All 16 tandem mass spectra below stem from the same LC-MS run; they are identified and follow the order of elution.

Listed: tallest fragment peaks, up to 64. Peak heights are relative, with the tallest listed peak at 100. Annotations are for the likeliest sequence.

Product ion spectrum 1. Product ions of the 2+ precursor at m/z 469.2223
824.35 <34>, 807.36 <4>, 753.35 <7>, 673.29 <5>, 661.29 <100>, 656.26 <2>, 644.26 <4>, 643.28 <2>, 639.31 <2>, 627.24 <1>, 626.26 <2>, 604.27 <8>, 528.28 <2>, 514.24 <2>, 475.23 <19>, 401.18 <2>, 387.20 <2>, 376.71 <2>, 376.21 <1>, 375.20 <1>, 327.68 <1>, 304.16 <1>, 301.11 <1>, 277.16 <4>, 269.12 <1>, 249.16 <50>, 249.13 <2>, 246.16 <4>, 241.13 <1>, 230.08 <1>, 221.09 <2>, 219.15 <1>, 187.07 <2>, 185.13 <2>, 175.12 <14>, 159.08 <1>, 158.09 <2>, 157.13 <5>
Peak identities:
y1+ +R: 175.12
y2+ +E: 304.16
y4+ +GN: 475.23
y5+ +E: 604.27
y6+ +G: 661.29
y7+ +Y: 824.35
b2+ +LY: 277.16
y1-NH3+: 158.09
y3-NH3+: 401.18
y6-H2O+: 643.28
y6-NH3+: 644.26
a2+: 249.16
internal GE-CO: 159.08
internal GE: 187.07
internal YG: 221.09
internal EGN: 301.11
Putative IDs:
1. LYGEGNER: 99%
Mass error: -0.1 ppm
Bond coverage: 6 of 7
Precursor neutral mass: 936.430 Da
Order not fixed by the main ion series: G5-N6

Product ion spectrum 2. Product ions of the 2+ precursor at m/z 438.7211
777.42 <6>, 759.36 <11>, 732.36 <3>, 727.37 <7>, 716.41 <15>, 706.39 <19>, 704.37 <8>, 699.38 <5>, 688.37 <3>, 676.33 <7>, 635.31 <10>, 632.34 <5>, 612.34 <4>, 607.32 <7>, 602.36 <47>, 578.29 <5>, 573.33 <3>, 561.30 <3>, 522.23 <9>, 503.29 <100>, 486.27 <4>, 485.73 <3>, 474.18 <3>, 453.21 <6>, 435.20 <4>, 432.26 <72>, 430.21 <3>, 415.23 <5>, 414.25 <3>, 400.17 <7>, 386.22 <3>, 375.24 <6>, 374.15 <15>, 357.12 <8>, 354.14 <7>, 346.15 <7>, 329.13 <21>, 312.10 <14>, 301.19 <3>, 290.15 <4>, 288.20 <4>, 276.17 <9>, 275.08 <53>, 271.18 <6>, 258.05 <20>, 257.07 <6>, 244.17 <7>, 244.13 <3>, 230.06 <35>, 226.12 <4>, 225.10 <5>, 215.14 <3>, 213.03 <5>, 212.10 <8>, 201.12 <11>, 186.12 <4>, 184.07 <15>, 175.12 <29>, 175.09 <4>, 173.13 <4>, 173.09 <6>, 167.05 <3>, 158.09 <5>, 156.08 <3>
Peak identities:
y1+ +R: 175.12
y2+ +I: 288.20
y3+ +S: 375.24
y4+ +G: 432.26
y5+ +A: 503.29
y6+ +V: 602.36
y7+ +N: 716.41
b2+ +C(+57.02)N: 275.08
b3+ +V: 374.15
y1-NH3+: 158.09
y2-NH3+: 271.18
y4-H2O+: 414.25
y4-NH3+: 415.23
y7-NH3+: 699.38
b2-H2O+: 257.07
b2-NH3+: 258.05
b3-NH3+: 357.12
a3+: 346.15
parent-NH3++: 430.21
internal SI-CO: 173.13
internal SI: 201.12
Putative IDs:
1. C(+57.02)NVAGSIR: 99%
Mass error: -0.8 ppm
Bond coverage: 7 of 7
Precursor neutral mass: 875.428 Da
Order not fixed by the main ion series: none

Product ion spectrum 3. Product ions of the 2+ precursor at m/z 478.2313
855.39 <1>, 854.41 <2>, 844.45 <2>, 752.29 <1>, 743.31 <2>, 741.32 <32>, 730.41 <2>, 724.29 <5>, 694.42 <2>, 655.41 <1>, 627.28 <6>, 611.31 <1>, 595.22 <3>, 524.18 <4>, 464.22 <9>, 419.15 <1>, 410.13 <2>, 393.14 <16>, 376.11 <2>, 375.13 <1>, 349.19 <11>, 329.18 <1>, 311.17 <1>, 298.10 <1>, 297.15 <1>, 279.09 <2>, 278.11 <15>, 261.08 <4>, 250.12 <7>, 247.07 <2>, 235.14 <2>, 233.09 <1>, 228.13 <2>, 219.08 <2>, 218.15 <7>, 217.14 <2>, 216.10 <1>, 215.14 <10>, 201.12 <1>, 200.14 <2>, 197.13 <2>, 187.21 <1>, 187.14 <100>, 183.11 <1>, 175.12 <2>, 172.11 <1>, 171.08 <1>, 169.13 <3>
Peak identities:
y2+ +AK: 218.15
y3+ +M: 349.19
y4+ +D: 464.22
y5+ +Y: 627.28
y6+ +N: 741.32
y7+ +I: 854.41
b2+ +TI: 215.14
b3+ +N: 329.18
y2-H2O+: 200.14
y2-NH3+: 201.12
y6-NH3+: 724.29
b2-H2O+: 197.13
b3-H2O+: 311.17
a2+: 187.14
internal DM-CO: 219.08
internal IN: 228.13
internal DM: 247.07
internal NY-CO: 250.12
internal NY: 278.11
internal YD: 279.09
internal NYD: 393.14
internal YDM: 410.13
internal NYDM: 524.18
Putative IDs:
1. TINYDMAK: 99%
Mass error: -0.0 ppm
Bond coverage: 6 of 7
Precursor neutral mass: 954.448 Da
Order not fixed by the main ion series: A7-K8

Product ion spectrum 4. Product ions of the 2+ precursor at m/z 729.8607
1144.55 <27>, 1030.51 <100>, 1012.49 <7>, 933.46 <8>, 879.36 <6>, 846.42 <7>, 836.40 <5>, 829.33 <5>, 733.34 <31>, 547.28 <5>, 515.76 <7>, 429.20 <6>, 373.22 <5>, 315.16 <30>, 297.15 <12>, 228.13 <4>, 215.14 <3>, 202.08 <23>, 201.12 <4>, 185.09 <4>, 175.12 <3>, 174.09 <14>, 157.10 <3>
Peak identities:
y1+ +R: 175.12
y3+ +PT: 373.22
y5+ +SS: 547.28
y7+ +GE: 733.34
y8+ +L: 846.42
y9+ +S: 933.46
y10+ +P: 1030.51
y10++: 515.76
y11+ +N: 1144.55
b2+ +NS: 202.08
b3+ +L: 315.16
b4+ +N: 429.20
y10-H2O+: 1012.49
b3-H2O+: 297.15
a2+: 174.09
internal PS-CO: 157.10
internal PS: 185.09
internal SL: 201.12
internal LN: 228.13
Putative IDs:
1. NSLNPSLGESSPTR: 99%
Mass error: -2.9 ppm
Bond coverage: 9 of 13
Precursor neutral mass: 1457.707 Da
Order not fixed by the main ion series: N1-S2, G8-E9, P12-T13

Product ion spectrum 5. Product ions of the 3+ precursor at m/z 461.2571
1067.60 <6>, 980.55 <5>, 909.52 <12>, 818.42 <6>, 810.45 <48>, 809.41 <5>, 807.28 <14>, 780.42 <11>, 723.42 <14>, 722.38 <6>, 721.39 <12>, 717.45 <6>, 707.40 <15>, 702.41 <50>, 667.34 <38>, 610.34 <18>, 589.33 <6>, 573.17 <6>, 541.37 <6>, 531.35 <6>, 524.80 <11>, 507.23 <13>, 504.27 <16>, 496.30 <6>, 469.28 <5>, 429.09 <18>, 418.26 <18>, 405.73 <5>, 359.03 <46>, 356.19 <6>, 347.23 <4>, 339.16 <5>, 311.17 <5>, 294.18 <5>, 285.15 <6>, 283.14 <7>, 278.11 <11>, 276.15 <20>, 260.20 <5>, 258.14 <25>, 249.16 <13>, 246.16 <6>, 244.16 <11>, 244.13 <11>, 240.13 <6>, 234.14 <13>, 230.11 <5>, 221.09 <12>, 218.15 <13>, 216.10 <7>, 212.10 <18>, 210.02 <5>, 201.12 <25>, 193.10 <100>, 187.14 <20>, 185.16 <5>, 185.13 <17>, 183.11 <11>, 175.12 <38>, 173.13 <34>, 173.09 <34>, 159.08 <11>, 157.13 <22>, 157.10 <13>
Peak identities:
y1+ +R: 175.12
y2+ +A: 246.16
y4+ +HL: 496.30
y5+ +N: 610.34
y6+ +I: 723.42
y7+ +S: 810.45
y7++: 405.73
y8+ +V: 909.52
y9+ +A: 980.55
y10+ +S: 1067.60
b2+ +TA: 173.09
b3+ +A: 244.13
internal AAS-H2O: 212.10
internal AAS: 230.11
internal SAV-H2O: 240.13
internal SAV: 258.14
Putative IDs:
1. TAAASAVSINHLAR: 99%
Mass error: +1.5 ppm
Bond coverage: 11 of 13
Precursor neutral mass: 1380.749 Da
Order not fixed by the main ion series: T1-A2, H11-L12

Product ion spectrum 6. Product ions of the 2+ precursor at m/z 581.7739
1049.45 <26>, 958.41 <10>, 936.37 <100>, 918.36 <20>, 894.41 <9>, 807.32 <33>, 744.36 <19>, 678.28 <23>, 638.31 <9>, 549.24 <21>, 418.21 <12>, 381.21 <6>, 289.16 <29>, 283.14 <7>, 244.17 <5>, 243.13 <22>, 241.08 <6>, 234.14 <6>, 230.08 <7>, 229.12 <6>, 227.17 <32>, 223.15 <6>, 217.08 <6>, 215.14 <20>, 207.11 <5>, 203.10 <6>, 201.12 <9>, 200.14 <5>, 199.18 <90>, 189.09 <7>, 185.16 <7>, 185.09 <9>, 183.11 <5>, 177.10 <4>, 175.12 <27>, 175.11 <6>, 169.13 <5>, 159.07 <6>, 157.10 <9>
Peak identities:
y1+ +R: 175.12
y2+ +N: 289.16
y3+ +E: 418.21
y4+ +M: 549.24
y5+ +E: 678.28
y6+ +E: 807.32
y7+ +E: 936.37
y8+ +L: 1049.45
b2+ +LL: 227.17
y7-H2O+: 918.36
a2+: 199.18
internal LE-CO: 215.14
internal LE: 243.13
Putative IDs:
1. LLEEEMENR: 99%
Mass error: -0.3 ppm
Bond coverage: 8 of 8
Precursor neutral mass: 1161.533 Da
Order not fixed by the main ion series: none

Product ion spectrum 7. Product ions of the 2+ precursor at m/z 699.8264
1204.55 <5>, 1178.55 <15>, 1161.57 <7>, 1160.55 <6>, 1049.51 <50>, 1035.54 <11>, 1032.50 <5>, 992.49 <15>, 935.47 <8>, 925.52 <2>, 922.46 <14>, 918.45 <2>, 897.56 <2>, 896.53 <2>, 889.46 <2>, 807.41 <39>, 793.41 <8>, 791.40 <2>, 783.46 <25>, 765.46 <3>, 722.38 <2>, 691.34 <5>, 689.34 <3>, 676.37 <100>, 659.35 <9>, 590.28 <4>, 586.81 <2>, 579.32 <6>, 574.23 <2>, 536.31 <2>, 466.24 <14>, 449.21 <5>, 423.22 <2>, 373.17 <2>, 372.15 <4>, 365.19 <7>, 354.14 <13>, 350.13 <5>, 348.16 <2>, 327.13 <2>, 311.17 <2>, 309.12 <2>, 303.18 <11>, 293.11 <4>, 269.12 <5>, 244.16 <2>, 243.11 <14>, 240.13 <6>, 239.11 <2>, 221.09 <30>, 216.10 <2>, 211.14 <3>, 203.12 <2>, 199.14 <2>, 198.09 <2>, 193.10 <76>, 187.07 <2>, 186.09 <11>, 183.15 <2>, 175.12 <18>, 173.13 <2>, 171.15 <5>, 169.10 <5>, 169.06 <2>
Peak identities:
y1+ +R: 175.12
y2+ +Q: 303.18
y3+ +Y: 466.24
y4+ +L: 579.32
y5+ +P: 676.37
y6+ +M: 807.41
y7+ +Q: 935.47
y8+ +G: 992.49
y9+ +G: 1049.51
y10+ +E: 1178.55
b2+ +GY: 221.09
b3+ +E: 350.13
y3-NH3+: 449.21
y5-NH3+: 659.35
y9-NH3+: 1032.50
y10-H2O+: 1160.55
b6-H2O+: 574.23
a2+: 193.10
internal EG-H2O: 169.06
internal PL-CO: 183.15
internal GQ: 186.09
internal EG: 187.07
internal PL: 211.14
internal GGQ: 243.11
internal YE: 293.11
internal EGGQ: 372.15
y10-H2O+ iso1: 1161.57
Putative IDs:
1. GYEGGQMPLYQR: 99%
Mass error: -1.1 ppm
Bond coverage: 10 of 11
Precursor neutral mass: 1397.638 Da
Order not fixed by the main ion series: G1-Y2

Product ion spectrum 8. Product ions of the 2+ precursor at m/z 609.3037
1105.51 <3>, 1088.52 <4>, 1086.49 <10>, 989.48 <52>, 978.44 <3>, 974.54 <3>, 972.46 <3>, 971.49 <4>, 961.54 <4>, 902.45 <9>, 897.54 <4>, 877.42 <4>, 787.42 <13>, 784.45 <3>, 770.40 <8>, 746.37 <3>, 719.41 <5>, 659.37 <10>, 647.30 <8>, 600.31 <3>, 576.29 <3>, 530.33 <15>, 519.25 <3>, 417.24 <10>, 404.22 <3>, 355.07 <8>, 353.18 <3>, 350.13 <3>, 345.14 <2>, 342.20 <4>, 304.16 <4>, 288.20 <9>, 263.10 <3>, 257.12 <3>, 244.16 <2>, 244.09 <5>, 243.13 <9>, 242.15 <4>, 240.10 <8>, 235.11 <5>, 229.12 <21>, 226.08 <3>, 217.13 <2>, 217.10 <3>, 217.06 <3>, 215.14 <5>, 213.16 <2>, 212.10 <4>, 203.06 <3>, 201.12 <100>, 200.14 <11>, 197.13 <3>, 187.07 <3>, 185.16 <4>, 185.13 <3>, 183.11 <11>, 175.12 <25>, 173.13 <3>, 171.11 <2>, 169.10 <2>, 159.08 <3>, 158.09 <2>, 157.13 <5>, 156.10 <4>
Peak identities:
y1+ +R: 175.12
y2+ +E: 304.16
y3+ +L: 417.24
y4+ +I: 530.33
y5+ +E: 659.37
y6+ +Q: 787.42
y7+ +D: 902.45
y8+ +S: 989.48
b2+ +DI: 229.12
y1-NH3+: 158.09
y6-NH3+: 770.40
y8-NH3+: 972.46
a2+: 201.12
internal SD: 203.06
internal EI-CO: 215.14
internal EI: 243.13
internal DQ: 244.09
Putative IDs:
1. DISDQEILER: 99%
Mass error: -0.6 ppm
Bond coverage: 8 of 9
Precursor neutral mass: 1216.593 Da
Order not fixed by the main ion series: D1-I2

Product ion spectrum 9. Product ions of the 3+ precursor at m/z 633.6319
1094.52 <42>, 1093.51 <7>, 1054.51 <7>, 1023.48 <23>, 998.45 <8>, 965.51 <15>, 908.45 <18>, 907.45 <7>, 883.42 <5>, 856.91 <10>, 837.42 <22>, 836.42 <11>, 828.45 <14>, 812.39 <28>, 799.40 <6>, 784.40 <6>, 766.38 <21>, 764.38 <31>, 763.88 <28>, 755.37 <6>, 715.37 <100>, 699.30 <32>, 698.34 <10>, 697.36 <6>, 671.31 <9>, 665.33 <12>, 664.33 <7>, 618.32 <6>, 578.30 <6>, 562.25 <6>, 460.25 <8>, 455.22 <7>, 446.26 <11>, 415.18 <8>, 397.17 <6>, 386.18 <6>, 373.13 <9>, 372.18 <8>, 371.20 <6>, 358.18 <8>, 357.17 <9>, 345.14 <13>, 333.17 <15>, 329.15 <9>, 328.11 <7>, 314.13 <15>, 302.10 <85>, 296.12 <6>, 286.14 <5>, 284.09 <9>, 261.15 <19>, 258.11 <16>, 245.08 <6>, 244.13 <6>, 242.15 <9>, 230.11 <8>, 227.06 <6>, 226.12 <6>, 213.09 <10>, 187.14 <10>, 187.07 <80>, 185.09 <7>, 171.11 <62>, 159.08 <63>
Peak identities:
y2+ +NK: 261.15
y4+ +AQ: 460.25
y6+ +SA: 618.32
y7+ +P: 715.37
y8+ +I: 828.45
y9+ +H: 965.51
y14++: 763.88
y15++ +A: 799.40
y16++ +D: 856.91
b2+ +GE: 187.07
b3+ +D: 302.10
b4+ +A: 373.13
y2-NH3+: 244.13
y3-H2O+: 371.20
y3-NH3+: 372.18
y7-H2O+: 697.36
y7-NH3+: 698.34
y14-NH3++: 755.37
b3-H2O+: 284.09
a2+: 159.08
a4+: 345.14
internal PS: 185.09
internal ED-H2O: 227.06
internal SAA: 230.11
internal ED: 245.08
internal PTD-H2O: 296.12
internal PTD: 314.13
internal TFH: 386.18
internal PTDT: 415.18
internal PSAAQ: 455.22
internal PTDTF: 562.25
internal PTDTFH: 699.30
y14++ iso1: 764.38
Putative IDs:
1. GEDAPTDTFHIPSAAQNK: 99%
Mass error: -3.6 ppm
Bond coverage: 9 of 17
Precursor neutral mass: 1897.874 Da
Order not fixed by the main ion series: G1-E2, P5-F9, S13-A14, A15-Q16, N17-K18

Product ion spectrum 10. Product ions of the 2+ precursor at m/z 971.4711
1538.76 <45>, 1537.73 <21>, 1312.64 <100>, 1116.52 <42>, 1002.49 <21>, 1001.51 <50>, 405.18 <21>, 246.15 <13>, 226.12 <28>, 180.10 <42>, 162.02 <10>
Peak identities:
y2+ +AR: 246.15
y10+: 1001.51
y11+ +D: 1116.52
y13+ +PV: 1312.64
y15+ +PQ: 1537.73
b4+: 405.18
internal PQ: 226.12
Putative IDs:
1. LM(+15.99)GSPQPVDGVINGADEAR: 90%
Mass error: +0.7 ppm
Bond coverage: 5 of 18
Precursor neutral mass: 1940.928 Da
Order not fixed by the main ion series: L1-S4, P5-Q6, P7-V8, G10-E17, A18-R19

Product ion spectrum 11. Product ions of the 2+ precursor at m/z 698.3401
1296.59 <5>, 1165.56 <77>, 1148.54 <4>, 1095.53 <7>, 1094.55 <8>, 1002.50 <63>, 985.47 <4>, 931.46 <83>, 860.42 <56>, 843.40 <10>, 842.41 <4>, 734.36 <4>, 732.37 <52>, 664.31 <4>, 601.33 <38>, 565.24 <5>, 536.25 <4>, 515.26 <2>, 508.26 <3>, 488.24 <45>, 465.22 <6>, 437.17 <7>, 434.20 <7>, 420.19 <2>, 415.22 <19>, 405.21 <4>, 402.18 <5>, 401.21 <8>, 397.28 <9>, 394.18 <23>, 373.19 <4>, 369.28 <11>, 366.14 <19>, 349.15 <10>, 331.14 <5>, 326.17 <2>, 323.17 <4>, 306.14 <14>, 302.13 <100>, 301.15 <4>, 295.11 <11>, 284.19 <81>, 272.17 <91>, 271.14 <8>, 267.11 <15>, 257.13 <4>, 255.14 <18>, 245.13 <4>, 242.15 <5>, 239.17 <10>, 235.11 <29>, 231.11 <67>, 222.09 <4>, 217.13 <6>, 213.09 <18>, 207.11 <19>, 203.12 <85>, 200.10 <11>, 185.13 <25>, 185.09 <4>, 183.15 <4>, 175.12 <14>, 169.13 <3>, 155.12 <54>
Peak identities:
y1+ +R: 175.12
y2+ +P: 272.17
y7+: 860.42
y8+ +A: 931.46
y9+ +A: 1002.50
y10+ +Y: 1165.56
y11+ +M: 1296.59
b2+ +VM: 231.11
b3+ +Y: 394.18
b5+ +AA: 536.25
y2-NH3+: 255.14
y7-H2O+: 842.41
y7-NH3+: 843.40
y9-NH3+: 985.47
y10-NH3+: 1148.54
a2+: 203.12
a5+: 508.26
internal YA-CO: 207.11
internal ML-CO: 217.13
internal YA: 235.11
internal ML: 245.13
internal MY-CO: 267.11
internal MY: 295.11
internal YAA: 306.14
internal MYA: 366.14
Putative IDs:
1. VMYAAEMLSQPR: 99%
Mass error: -2.1 ppm
Bond coverage: 7 of 11
Precursor neutral mass: 1394.666 Da
Order not fixed by the main ion series: E6-Q10

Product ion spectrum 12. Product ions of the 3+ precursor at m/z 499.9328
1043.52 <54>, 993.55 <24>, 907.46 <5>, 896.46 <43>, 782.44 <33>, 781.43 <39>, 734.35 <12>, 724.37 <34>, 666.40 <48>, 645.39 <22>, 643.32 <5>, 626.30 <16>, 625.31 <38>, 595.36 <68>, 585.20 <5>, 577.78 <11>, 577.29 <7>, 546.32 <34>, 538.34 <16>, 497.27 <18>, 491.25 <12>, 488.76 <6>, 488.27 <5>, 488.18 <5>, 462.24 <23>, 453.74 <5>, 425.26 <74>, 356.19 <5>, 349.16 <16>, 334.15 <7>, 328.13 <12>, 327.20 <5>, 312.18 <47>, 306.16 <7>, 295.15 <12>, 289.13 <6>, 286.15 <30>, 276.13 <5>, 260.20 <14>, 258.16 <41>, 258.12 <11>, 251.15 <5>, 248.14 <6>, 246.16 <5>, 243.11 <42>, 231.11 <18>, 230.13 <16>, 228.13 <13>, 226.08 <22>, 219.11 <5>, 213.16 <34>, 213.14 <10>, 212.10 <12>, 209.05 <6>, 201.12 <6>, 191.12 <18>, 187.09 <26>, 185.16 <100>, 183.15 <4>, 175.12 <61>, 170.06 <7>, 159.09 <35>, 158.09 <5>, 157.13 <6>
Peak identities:
y1+ +R: 175.12
y2+ +H: 312.18
y3+ +L: 425.26
y4+ +I: 538.34
y5+ +G: 595.36
y6+ +A: 666.40
y7+ +D: 781.43
y8+ +D: 896.46
y9+ +F: 1043.52
y11++ +NQ: 643.32
b2+ +VL: 213.16
b3+ +N: 327.20
y1-NH3+: 158.09
y2-NH3+: 295.15
y10-H2O++: 577.29
y10-NH3++: 577.78
a2+: 185.16
internal LN: 228.13
internal NQ: 243.11
internal QF-CO: 248.14
internal LH: 251.15
internal QF: 276.13
internal LNQ: 356.19
Putative IDs:
1. VLNQFDDAGILHR: 99%
Mass error: +2.0 ppm
Bond coverage: 11 of 12
Precursor neutral mass: 1496.777 Da
Order not fixed by the main ion series: V1-L2

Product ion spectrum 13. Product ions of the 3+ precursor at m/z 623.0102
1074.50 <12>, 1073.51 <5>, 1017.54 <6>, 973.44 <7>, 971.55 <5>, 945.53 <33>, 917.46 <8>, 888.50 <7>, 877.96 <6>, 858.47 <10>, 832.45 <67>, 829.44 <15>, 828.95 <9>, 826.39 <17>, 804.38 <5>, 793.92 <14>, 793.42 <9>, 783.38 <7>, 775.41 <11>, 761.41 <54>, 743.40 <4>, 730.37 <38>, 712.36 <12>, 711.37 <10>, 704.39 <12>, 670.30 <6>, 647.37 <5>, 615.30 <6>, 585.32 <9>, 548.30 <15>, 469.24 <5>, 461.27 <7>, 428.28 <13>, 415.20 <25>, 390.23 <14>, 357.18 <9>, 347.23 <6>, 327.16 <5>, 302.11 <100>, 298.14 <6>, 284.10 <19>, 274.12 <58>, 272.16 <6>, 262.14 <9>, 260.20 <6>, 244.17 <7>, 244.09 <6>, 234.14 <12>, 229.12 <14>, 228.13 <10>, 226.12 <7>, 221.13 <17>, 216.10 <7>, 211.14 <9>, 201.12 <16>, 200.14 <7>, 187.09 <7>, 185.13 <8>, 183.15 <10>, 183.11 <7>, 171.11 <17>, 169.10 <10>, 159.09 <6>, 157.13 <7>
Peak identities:
y2+ +DK: 262.14
y3+ +K: 390.23
y6+ +PEN: 730.37
y7+ +K: 858.47
y8+ +L: 971.55
y14++: 793.42
y15++ +A: 828.95
y16+++ +P: 585.32
b2+ +LP: 211.14
b8+: 783.38
y6-H2O+: 712.36
y6-NH3++: 357.18
a2+: 183.15
y14++ iso1: 793.92
y15++ iso1: 829.44
Putative IDs:
1. LPAGTVEDLLKPENKDK: 99%
Mass error: -0.6 ppm
Bond coverage: 9 of 16
Precursor neutral mass: 1866.009 Da
Order not fixed by the main ion series: G4-D8, P12-N14, D16-K17

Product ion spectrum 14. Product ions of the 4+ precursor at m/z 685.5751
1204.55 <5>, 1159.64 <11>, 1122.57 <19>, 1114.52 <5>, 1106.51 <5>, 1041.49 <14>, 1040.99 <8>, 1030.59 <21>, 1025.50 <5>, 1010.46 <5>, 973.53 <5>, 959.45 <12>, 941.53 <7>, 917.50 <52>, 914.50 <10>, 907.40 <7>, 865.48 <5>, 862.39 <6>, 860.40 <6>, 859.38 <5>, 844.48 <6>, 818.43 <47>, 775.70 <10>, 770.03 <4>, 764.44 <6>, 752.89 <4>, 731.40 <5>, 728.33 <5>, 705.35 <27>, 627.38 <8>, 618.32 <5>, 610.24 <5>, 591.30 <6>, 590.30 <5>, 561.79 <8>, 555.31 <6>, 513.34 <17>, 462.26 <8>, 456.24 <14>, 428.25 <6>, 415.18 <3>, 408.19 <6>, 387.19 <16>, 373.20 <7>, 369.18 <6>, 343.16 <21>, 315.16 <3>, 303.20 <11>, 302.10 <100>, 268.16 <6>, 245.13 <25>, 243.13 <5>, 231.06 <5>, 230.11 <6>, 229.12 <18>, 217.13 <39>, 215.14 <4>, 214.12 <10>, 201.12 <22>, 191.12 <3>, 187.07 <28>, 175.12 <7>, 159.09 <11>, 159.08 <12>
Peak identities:
y3+ +GVK: 303.20
y5+ +PL: 513.34
y6+ +N: 627.38
y7+ +H: 764.44
y8+ +T: 865.48
y9+ +C(+57.02): 1025.50
y10+ +P: 1122.57
y10++: 561.79
y18++: 959.45
y19++ +Y: 1040.99
y20++ +F: 1114.52
y21+++ +P: 775.70
b2+ +AD: 187.07
b3+ +D: 302.10
b4+ +L: 415.18
a2+: 159.08
a4+: 387.19
internal PLG: 268.16
internal PFY: 408.19
internal PC(+57.02)THN: 610.24
y19++ iso1: 1041.49
Putative IDs:
1. ADDLPFYTVDHANGTPC(+57.02)THNPLGVK: 99%
Mass error: -1.7 ppm
Bond coverage: 13 of 24
Precursor neutral mass: 2738.271 Da
Order not fixed by the main ion series: A1-D2, T8-T15, P21-L22, G23-K25

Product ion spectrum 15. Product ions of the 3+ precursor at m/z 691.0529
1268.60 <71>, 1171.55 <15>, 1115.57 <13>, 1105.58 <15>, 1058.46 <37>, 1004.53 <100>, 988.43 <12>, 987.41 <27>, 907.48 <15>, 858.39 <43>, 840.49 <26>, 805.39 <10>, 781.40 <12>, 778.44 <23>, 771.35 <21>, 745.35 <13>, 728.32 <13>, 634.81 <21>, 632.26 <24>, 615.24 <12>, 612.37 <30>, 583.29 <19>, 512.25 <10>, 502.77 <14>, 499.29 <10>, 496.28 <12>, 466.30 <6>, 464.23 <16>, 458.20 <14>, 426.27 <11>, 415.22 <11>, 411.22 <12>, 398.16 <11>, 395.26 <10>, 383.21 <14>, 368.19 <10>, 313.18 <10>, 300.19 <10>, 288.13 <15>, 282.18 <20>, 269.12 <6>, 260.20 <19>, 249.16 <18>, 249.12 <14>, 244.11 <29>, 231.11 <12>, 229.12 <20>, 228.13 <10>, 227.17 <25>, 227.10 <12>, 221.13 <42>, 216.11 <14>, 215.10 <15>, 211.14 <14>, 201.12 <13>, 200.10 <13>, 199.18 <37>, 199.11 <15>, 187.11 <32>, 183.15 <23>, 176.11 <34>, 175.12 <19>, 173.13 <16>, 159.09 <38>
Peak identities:
y2+ +IK: 260.20
y7+: 778.44
y8+ +E: 907.48
y9+ +P: 1004.53
y9++: 502.77
b2+ +II: 227.17
b4+ +AQ: 426.27
b6+ +SV: 612.37
b8+ +LD: 840.49
y10-NH3+: 1115.57
b5-NH3+: 496.28
a2+: 199.18
internal SVL-H2O: 282.18
internal SVL: 300.19
internal IAQ: 313.18
internal PEGN: 398.16
internal SVLD: 415.22
internal PEGNYA: 632.26
Putative IDs:
1. IIAQSVLDVQPEGNYAIIK: 90%
Mass error: +0.4 ppm
Bond coverage: 8 of 18
Precursor neutral mass: 2070.137 Da
Order not fixed by the main ion series: A3-Q4, S5-V6, L7-D8, V9-Q10, G13-I17, I18-K19

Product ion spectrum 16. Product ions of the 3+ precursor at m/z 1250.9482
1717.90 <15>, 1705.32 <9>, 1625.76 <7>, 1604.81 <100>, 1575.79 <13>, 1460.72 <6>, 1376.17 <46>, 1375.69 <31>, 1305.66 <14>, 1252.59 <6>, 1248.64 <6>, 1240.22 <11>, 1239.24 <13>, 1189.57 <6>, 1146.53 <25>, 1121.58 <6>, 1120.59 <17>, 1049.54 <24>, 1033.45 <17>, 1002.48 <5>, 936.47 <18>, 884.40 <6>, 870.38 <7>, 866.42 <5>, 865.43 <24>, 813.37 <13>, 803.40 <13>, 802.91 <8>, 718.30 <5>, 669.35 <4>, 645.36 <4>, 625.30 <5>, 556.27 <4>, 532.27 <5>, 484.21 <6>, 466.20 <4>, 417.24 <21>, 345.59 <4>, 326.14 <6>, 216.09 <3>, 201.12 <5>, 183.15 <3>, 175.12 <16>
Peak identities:
y1+ +R: 175.12
y3+ +IE: 417.24
y4+ +D: 532.27
y5+ +L: 645.36
y7+ +GY: 865.43
y8+ +A: 936.47
y9+ +L: 1049.54
y10+ +A: 1120.59
y11+ +Q: 1248.64
y12+ +G: 1305.66
y15+ +PTT: 1604.81
y15++: 802.91
y16+ +L: 1717.90
y24++: 1375.69
y26++ +AV: 1460.72
b9+: 718.30
b17+: 1625.76
b5-H2O+: 326.14
b7-H2O+: 484.21
b10-H2O+: 813.37
b11-H2O+: 884.40
internal AGS: 216.09
internal PTTGQA: 556.27
internal PIYHN: 625.30
y15++ iso1: 803.40
Putative IDs:
1. GAGSAGTTDIAVPIYHNNMYLPTTGQALAGYLDIER: 90%
Mass error: -3.5 ppm
Bond coverage: 16 of 35
Precursor neutral mass: 3749.823 Da
Order not fixed by the main ion series: G1-D9, A11-V12, P13-N17, N18-Y20, P22-T24, G30-Y31, I34-E35

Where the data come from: Proteolysis: trypsin. Instrument used: Q Exactive.